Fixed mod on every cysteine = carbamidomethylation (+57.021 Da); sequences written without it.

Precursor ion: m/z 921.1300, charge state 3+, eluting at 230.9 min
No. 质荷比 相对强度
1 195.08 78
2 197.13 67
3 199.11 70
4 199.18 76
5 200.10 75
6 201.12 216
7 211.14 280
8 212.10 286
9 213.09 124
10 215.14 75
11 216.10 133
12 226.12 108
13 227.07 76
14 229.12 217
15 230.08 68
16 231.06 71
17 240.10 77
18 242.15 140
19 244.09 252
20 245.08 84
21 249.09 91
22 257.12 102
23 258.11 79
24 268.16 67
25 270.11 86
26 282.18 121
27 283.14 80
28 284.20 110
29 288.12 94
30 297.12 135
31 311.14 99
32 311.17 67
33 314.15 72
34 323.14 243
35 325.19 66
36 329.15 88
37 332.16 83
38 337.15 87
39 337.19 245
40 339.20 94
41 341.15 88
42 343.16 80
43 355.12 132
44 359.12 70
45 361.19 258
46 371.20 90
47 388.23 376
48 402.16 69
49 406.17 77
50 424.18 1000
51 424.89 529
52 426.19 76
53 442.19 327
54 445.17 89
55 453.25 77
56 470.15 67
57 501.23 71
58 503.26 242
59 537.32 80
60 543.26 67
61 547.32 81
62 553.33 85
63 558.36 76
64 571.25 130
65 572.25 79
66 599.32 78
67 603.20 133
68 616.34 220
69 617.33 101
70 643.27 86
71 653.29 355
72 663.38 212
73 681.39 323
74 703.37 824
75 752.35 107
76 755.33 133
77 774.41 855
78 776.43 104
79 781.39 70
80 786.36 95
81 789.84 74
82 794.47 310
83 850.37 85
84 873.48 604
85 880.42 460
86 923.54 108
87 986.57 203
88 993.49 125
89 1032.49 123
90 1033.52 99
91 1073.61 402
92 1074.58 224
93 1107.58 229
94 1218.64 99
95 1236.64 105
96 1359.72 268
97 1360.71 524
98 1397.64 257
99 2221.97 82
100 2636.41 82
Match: PLLTQQIQDEDDQYSLVASLDNVR selected as M+1
Assignment confidence: moderate
Next best: PLLTQQIQ(+0.98)DEDDQYSLVASLDNVR, very low
From protein: Cell cycle checkpoint protein RAD1 (RAD1, O60671)
Residues: 2-25
Species: Homo sapiens
Measured neutral mass: 2760.368 Da (M+1 peak)
Peak identities for the first candidate: 774.41: y7; 703.37: y6; 873.48: y8; 1073.61: y10; 388.23: y3; 681.39: b6; 794.47: b7; 211.14: b2; 503.26: y4; 616.34: y5; 663.38: b6-H2O; 986.57: y9; 284.20: internal LVA; 1236.64: y11; 1218.64: y11-H2O; 371.20: y3-NH3; 553.33: b5; 343.16: internal LDN; 599.32: y5-NH3; 359.12: internal DDQ

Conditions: Sample species: Homo sapiens. The sample: material: eutopic endometrial stromal cells; clinical group: control (no endometriosis); method: SILAC spike-in standard, Q Exactive LC-MS/MS. Cleavage enzyme: trypsin. Tandem mass spectra were obtained by HCD.